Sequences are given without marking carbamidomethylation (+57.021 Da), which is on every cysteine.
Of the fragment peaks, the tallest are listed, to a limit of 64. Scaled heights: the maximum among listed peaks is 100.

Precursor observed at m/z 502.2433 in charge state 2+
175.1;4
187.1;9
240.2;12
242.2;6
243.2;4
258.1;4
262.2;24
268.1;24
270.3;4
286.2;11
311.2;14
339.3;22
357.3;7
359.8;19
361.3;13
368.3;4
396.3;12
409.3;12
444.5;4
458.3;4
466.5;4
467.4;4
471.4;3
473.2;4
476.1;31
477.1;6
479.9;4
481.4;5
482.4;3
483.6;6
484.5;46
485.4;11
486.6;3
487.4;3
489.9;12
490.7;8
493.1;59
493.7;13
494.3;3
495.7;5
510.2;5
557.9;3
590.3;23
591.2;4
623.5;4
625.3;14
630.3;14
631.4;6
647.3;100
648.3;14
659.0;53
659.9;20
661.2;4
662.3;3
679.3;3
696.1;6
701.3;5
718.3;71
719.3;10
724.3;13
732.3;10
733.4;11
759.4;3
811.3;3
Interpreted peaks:
647.3  y6
718.3  y7
493.1  precursor-H2O 2+
476.1  y4
262.2  y2
268.1  b3-H2O
590.3  y5
339.3  b4-H2O
359.8  y7 2+
630.3  y6-NH3
648.3  y6 13C
625.3  b7-H2O
724.3  b8-H2O
361.3  y3
409.3  y8 2+
396.3  b5-H2O
286.2  b3
719.3  y7 13C
187.1  b2
357.3  b4
631.4  y6-NH3 13C
477.1  y4 13C
701.3  y7-NH3
510.2  b6-H2O
175.1  y1
591.2  y5 13C
258.1  a3
458.3  y4-H2O
811.3  b9-H2O
Proposed sequence: EGVAGNDVSR
Match confidence: 99%
Other candidates: none
PTMs: none
Chemical formula: C39H66N14O17
Precursor mass error: -1.0 ppm
Share of listed intensity explained: 64%
Bond coverage: 8 of 9
Measured neutral mass: 1002.472 Da

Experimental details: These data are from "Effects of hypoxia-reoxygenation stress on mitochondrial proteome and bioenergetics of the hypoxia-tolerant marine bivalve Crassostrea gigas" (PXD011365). Sample source (organism): Magallana gigas. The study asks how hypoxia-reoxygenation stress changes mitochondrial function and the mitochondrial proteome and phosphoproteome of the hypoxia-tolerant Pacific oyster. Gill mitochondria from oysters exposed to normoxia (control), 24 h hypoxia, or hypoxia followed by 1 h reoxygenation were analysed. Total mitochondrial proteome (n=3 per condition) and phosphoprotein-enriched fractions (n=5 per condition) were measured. Proteolysis was carried out with trypsin. Fragment masses are of low resolution, good to about 0.5 m/z.